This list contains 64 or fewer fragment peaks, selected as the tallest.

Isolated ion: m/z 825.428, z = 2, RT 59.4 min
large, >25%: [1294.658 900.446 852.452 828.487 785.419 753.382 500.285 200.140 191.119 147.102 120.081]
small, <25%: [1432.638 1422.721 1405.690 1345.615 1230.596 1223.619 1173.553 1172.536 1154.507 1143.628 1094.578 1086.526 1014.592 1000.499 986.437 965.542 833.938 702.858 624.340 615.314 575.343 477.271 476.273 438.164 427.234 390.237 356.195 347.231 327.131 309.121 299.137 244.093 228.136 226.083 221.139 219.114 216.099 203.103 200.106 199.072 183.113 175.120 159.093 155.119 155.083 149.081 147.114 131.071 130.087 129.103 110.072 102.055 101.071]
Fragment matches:
200.14 → a2+
120.08 → immonium F
1294.66 → y12+
852.45 → y8+
753.38 → y7+
228.14 → b2+
1094.58 → y10+
1223.62 → y11+
101.07 → immonium Q
624.34 → y6+
356.20 → b3+
477.27 → y5+
129.10 → y1-H2O+
102.06 → immonium E
965.54 → y9+
1422.72 → y13+
147.11 → y1+
702.86 → y13-H2O++
390.24 → y4+
1405.69 → y13-NH3+
130.09 → y1-NH3+
427.23 → b4+
Potential peptides:
1) NIQAEELVEFSSGVK, probability 99%
Backbone bonds with an ion: 11 of 14; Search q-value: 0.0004; Protein's organism: Saccharomyces cerevisiae; Peptide ends: one end was not made by the enzyme; Residues whose order the peaks leave open: N1-I2, S12-V14

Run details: This one is from Saccharomyces cerevisiae. Recorded for this sample: material: mitochondria; genotype: fmp40 deletion; method: Orbitrap Exploris 480, DDA positive mode. Proteolytic enzyme: trypsin. Tandem mass spectra were obtained by HCD.